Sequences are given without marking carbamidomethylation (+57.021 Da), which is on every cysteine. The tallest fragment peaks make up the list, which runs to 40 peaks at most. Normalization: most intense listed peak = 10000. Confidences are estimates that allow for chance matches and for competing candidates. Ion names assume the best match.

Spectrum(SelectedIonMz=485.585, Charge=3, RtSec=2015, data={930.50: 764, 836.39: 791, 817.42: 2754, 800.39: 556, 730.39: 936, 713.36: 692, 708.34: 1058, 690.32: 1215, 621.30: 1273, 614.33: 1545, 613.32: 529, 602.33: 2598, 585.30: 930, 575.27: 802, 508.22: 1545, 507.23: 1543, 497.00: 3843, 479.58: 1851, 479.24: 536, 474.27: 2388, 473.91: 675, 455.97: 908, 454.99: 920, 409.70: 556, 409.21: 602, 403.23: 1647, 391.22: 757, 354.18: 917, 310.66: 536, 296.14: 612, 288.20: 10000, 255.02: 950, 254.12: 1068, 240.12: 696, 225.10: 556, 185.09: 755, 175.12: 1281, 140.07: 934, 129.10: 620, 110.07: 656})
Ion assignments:
175.12	y1 +R
288.20	y2 +L
403.23	y3 +D
474.27	y4 +A
602.33	y5 +Q
730.39	y6 +Q
817.42	y7 +S
409.21	y7++
930.50	y8 +L
613.32	y11++ +ASH
585.30	y5-NH3
713.36	y6-NH3
800.39	y7-NH3
507.23	b5-H2O
508.22	b5-NH3
254.12	b5-H2O++
621.30	b6-NH3
310.66	b6-H2O++
708.34	b7-NH3
354.18	b7-H2O++
836.39	b8-NH3
575.27	b11-H2O++
479.58	precursor-H2O+++
225.10	int. SH
296.14	int. ASH
110.07	H immonium
Proposed peptide: QTASHLSQQADLR
How sure: very strong
Modified residues: none
Monoisotopic mass: 1453.7274 Da
Intensity explained: 72%
Observed mass: 1453.733 Da
Stretches of unproven order: Q1-T2, A3-H5

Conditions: Species of origin: Homo sapiens. Tandem mass spectra were obtained by HCD.